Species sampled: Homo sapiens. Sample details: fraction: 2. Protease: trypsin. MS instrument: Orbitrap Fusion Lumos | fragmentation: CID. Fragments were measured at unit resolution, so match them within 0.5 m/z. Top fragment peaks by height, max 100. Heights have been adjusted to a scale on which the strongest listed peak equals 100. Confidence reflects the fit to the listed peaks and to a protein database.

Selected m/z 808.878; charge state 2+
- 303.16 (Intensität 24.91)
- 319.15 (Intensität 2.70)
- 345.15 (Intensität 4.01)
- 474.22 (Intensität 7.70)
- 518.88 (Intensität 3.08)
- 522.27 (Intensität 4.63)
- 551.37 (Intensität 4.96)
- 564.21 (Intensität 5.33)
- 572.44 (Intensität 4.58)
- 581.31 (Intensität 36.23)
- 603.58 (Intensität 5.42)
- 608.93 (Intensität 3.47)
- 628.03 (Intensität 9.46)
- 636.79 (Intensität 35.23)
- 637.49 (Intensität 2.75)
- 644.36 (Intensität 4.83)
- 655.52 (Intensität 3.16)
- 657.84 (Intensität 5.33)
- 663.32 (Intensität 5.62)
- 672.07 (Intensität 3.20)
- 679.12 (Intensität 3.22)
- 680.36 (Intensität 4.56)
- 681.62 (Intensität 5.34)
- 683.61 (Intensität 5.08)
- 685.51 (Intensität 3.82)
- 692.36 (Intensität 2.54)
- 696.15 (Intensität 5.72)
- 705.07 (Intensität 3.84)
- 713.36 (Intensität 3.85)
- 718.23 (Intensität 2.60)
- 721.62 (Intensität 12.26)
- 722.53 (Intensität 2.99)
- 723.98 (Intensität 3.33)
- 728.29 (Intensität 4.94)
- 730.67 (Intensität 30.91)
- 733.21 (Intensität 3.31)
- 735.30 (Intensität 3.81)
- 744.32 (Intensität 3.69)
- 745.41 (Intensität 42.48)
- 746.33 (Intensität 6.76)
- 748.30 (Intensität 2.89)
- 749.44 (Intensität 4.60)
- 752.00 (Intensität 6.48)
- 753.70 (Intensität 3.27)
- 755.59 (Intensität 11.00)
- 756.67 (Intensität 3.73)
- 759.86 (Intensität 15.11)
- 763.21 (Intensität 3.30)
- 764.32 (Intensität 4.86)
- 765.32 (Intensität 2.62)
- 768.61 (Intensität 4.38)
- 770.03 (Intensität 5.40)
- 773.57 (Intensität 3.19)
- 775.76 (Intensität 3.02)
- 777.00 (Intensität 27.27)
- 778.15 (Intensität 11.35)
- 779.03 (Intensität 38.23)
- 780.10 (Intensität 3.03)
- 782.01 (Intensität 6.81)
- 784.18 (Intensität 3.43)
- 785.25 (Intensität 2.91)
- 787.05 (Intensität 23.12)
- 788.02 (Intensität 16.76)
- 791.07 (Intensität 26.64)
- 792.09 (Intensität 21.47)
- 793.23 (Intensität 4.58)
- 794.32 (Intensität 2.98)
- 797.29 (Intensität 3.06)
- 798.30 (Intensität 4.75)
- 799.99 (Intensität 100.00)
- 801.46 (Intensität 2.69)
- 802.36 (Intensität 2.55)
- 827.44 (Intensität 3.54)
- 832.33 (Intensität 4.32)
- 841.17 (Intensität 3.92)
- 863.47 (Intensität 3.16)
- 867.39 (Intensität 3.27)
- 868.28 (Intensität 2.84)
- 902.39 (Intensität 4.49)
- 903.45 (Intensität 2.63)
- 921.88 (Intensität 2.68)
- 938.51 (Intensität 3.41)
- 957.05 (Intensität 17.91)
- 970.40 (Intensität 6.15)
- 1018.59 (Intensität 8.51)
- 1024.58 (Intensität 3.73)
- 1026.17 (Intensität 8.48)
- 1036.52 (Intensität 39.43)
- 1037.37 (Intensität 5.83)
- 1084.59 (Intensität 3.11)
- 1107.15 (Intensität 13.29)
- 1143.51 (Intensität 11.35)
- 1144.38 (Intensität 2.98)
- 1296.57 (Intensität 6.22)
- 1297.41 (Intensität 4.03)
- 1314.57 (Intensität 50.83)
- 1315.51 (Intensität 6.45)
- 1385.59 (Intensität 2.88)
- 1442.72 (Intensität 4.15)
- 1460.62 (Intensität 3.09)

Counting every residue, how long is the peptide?
Number of residues: 11.

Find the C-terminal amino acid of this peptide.
Arginine [R].

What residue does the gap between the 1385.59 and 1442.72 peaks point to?
The spacing of 57.13 matches glycine (G), whose residue mass is 57.02.

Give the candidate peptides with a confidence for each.
  [TMT6plex]-DEYRQDYDAGR [99%]

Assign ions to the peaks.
{"303.16": "y3", "345.15": "b1", "474.22": "b2", "564.21": "y5-NH3", "581.31": "y5", "628.03": "y10-H2O++", "636.79": "y10++", "799.99": "precursor-H2O++", "1018.59": "b6-H2O", "1036.52": "b6", "1037.37": "b6 13C", "1143.51": "y9", "1144.38": "y9 13C", "1296.57": "b8-H2O", "1297.41": "b8-H2O 13C", "1314.57": "b8", "1315.51": "b8 13C", "1385.59": "b9", "1442.72": "b10"}

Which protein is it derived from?
Nuclear cap-binding protein subunit 2 (NCBP2, P52298), residues 136 to 146.